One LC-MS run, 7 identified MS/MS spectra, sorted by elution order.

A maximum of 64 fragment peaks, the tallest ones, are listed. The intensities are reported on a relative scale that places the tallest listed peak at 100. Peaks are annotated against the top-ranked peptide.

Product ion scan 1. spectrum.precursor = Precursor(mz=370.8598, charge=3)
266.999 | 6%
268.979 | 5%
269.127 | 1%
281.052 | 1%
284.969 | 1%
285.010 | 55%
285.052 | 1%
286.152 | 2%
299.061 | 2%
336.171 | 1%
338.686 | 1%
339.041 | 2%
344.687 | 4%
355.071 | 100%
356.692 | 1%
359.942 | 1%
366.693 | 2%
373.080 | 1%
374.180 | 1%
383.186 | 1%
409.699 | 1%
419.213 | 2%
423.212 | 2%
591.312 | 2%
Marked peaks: b2-NH3+ at 269.127; b2+ at 286.152; y7-NH3++ at 336.171; y7++ at 344.687; b7-H2O++ at 374.180; b7++ at 383.186; b8-H2O++ at 409.699; b3+ at 423.212; y6+ at 591.312
Possible sequences:
1) ERHPGSTAQK - 0.90
Modified residues: none

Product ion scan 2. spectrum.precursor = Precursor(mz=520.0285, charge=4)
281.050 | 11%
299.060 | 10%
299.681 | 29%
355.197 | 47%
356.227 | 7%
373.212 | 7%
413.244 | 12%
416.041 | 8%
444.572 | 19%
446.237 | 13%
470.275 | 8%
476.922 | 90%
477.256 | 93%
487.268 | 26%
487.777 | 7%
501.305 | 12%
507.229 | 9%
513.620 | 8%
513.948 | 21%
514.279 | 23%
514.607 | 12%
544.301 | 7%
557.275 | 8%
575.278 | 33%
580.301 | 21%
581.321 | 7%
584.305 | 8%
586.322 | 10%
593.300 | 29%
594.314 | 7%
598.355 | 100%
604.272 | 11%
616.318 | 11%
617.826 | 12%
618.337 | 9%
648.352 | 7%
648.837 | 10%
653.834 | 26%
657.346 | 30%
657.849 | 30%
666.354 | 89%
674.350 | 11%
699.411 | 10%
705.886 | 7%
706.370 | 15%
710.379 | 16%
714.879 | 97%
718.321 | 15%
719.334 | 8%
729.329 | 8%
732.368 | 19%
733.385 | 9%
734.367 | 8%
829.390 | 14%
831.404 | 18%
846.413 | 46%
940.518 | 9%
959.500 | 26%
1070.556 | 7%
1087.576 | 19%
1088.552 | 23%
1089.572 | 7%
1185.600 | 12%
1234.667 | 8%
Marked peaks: b4+ at 356.227; y4+ at 446.237; y5-H2O+ at 557.275; y5+ at 575.278; b6+ at 586.322; y12++ at 616.318; b13-H2O++ at 657.849; y6+ at 674.350; b7+ at 699.411
Possible sequences:
1) AGKVTELFAKEGTAVENNAK - 0.90
Modified residues: none
Probable co-eluting peptide: KPPFFDNLPKEPK, charge 3, m/z 519.62; its peaks: b4+ at 470.275; y4+ at 501.305; y5+ at 598.355; b6+ at 732.368; b7+ at 846.413; y8+ at 940.518; b8+ at 959.500; y9+ at 1087.576

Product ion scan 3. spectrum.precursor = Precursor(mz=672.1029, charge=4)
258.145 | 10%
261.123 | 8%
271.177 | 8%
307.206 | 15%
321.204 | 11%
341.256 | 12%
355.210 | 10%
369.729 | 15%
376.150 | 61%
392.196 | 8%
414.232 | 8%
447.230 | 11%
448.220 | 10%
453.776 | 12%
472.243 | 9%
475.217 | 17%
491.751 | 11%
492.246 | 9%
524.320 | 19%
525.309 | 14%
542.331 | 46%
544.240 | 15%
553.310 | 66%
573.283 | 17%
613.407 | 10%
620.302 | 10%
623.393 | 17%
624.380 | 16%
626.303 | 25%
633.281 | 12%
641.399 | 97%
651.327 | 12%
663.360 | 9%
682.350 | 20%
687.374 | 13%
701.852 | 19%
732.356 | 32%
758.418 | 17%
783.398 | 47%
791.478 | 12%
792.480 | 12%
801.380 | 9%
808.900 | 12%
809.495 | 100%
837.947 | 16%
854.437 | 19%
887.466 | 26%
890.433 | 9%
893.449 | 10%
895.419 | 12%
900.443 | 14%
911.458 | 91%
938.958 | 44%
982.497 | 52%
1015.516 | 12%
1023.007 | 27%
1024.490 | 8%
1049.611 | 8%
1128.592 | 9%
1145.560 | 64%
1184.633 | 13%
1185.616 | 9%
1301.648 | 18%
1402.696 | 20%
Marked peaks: int VTG at 258.145; int PY at 261.123; b6++ at 321.204; b3+ at 341.256; y3+ at 355.210; b7++ at 369.729; int PYD at 376.150; int VLNS at 414.232; y9-H2O++ at 447.230; b9++ at 453.776; int PYDV at 475.217; y10++ at 491.751; b5-H2O+ at 524.320; b5-NH3+ at 525.309; b5+ at 542.331; int PAPYD at 544.240; y5+ at 553.310; y11++ at 573.283; a6+ at 613.407; b6-H2O+ at 623.393; y18+++ at 626.303; b6+ at 641.399; y13++ at 651.327; y6+ at 682.350; y14++ at 701.852; y7+ at 783.398; b8-H2O+ at 791.478; b8-H2O+ isotope at 792.480; y16++ at 808.900; b8+ at 809.495; y8+ at 854.437; y17++ at 890.433; y9-H2O+ at 893.449; y9+ at 911.458; y18++ at 938.958; y10+ at 982.497; y20++ at 1023.007; y11+ at 1145.560; b11+ at 1184.633; y13+ at 1301.648; y14+ at 1402.696
Possible sequences:
1) KVLNSVPAPYDVTGVYAGATEPTHAK - 0.99
Modified residues: none

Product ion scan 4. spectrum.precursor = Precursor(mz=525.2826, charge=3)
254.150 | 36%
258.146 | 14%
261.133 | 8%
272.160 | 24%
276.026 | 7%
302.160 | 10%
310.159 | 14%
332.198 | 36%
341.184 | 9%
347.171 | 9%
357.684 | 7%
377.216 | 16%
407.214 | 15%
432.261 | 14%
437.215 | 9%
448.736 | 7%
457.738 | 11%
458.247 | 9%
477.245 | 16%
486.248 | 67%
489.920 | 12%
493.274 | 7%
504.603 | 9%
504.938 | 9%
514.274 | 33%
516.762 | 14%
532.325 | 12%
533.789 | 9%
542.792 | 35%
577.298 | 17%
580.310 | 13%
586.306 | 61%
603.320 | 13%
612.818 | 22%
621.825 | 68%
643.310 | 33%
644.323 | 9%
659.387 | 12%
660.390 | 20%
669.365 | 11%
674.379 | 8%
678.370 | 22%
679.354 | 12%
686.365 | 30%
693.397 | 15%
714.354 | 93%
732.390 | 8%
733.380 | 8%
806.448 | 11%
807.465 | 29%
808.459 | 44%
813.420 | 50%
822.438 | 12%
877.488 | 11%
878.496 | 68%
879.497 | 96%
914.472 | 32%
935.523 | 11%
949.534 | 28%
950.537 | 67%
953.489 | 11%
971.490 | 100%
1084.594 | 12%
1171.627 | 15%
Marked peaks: int LAS-H2O at 254.150; int SLG at 258.146; int LAS at 272.160; b3+ at 332.198; y6++ at 357.684; y3+ at 377.216; y7++ at 407.214; int VAEH at 437.215; y8-H2O++ at 448.736; y8++ at 457.738; y9-H2O++ at 477.245; y9++ at 486.248; y4+ at 514.274; y10-H2O++ at 533.789; y10++ at 542.792; y11-H2O++ at 577.298; y11++ at 586.306; y12-H2O++ at 612.818; y12++ at 621.825; y5+ at 643.310; y13-H2O++ at 669.365; y13++ at 678.370; y6+ at 714.354; y7+ at 813.420; y8+ at 914.472; y9-H2O+ at 953.489; y9+ at 971.490
Possible sequences:
1) AFLASLGTVAEHTTR - 0.99
Modified residues: none

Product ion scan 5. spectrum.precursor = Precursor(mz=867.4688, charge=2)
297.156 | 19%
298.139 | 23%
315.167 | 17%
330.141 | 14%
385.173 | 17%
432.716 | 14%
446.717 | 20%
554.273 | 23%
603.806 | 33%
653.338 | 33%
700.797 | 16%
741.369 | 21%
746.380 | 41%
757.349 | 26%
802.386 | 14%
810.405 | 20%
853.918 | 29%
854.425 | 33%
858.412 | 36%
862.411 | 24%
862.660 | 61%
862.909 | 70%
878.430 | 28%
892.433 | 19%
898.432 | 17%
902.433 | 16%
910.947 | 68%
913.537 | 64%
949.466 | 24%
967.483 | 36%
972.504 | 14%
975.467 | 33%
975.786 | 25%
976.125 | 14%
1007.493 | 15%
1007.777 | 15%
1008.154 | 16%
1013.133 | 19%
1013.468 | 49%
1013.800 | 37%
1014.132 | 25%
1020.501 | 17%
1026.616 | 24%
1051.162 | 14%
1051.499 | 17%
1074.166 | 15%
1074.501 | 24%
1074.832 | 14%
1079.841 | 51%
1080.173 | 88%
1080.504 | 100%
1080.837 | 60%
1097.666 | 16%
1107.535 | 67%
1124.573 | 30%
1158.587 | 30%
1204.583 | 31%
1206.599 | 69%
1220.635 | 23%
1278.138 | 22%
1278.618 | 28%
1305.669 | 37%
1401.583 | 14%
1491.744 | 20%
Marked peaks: b3-H2O+ at 298.139; b9+ at 878.430; y9+ at 913.537; b10+ at 975.467; y10+ at 1026.616; y11+ at 1097.666
Possible sequences:
1) LSDYSAALGPESALLVK - 0.90
Modified residues: none

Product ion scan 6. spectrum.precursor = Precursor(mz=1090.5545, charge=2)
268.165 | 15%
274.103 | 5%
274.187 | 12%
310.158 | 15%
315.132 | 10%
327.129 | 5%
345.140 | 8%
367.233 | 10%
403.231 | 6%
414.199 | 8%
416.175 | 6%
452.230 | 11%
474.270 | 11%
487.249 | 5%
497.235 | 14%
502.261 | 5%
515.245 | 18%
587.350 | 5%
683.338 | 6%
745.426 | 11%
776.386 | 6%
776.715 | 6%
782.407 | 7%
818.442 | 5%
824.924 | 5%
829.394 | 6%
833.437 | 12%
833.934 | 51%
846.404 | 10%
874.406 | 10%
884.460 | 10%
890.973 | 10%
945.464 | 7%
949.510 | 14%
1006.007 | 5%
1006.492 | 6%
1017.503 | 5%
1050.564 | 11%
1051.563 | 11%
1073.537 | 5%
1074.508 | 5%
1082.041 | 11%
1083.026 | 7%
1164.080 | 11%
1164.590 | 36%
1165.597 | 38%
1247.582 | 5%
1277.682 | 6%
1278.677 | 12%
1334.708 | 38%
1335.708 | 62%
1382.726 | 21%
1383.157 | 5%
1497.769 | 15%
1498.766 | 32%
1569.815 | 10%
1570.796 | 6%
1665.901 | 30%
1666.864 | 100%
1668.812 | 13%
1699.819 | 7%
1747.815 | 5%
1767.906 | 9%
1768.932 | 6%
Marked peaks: int GDT at 274.103; y2+ at 274.187; int AAGD at 315.132; int AGDT at 345.140; y3+ at 403.231; b5+ at 414.199; y4+ at 474.270; a6+ at 487.249; b6-H2O+ at 497.235; b6+ at 515.245; y5+ at 587.350; b8+ at 683.338; y7+ at 745.426; y15-NH3++ at 776.386; y16-NH3++ at 824.924; y16++ at 833.437; b9+ at 846.404; y9+ at 949.510; y10+ at 1050.564; y10+ isotope at 1051.563; p-NH3++ at 1082.041; y11+ at 1164.590; y11+ isotope at 1165.597; y12+ at 1277.682; y13+ at 1334.708; y14+ at 1497.769
Possible sequences:
1) VAAGDTPAYGINTGFGTLAEVR - 0.99
Modified residues: none

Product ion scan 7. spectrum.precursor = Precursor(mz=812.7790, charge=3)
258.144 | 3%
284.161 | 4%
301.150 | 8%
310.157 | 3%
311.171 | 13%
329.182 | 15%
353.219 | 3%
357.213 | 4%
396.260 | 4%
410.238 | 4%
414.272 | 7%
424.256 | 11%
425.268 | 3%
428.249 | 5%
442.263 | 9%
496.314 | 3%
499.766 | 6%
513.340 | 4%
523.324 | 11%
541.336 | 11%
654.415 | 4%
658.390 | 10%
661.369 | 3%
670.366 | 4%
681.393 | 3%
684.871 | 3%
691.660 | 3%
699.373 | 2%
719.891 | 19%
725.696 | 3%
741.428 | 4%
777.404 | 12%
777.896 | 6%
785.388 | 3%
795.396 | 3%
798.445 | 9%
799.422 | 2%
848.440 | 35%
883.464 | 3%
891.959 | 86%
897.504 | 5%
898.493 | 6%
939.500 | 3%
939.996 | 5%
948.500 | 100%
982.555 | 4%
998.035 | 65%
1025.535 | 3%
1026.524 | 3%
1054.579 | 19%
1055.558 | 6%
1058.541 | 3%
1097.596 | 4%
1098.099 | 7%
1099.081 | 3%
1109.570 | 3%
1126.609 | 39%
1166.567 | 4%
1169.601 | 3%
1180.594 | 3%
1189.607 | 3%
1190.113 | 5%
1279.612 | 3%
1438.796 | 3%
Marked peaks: int LGS at 258.144; b4-H2O+ at 311.171; b4+ at 329.182; int GSLV at 357.213; a5+ at 414.272; b5-H2O+ at 424.256; b5+ at 442.263; y10++ at 499.766; a6+ at 513.340; b6-H2O+ at 523.324; b6+ at 541.336; b7+ at 654.415; y6+ at 658.390; b14-H2O++ at 661.369; b14++ at 670.366; y15++ at 777.404; y17++ at 848.440; y9-H2O+ at 883.464; y18++ at 891.959; y19-H2O++ at 939.500; y19-NH3++ at 939.996; y19++ at 948.500; y20++ at 998.035; y21++ at 1054.579; y11+ at 1097.596; y22++ at 1098.099; y23++ at 1126.609; b15+ at 1438.796
Possible sequences:
1) ALGSLVLSAADANRVPAGDALAVER - 0.90
Modified residues: none

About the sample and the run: Taxon: Myxococcus xanthus. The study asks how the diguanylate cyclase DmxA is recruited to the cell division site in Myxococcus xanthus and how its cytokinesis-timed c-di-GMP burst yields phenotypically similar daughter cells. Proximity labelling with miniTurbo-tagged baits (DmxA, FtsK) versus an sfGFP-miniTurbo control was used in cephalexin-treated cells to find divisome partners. Sample conditions: material: cells; treatment: biotin 100 µM and cephalexin 35 µg/ml; time: 4 h; medium: 1% CTT liquid medium; extract: streptavidin enrichment of biotinylated proteins, on-bead tryptic digest. The protease here was trypsin. Spectra from Orbitrap Exploris 480, fragmentation method HCD.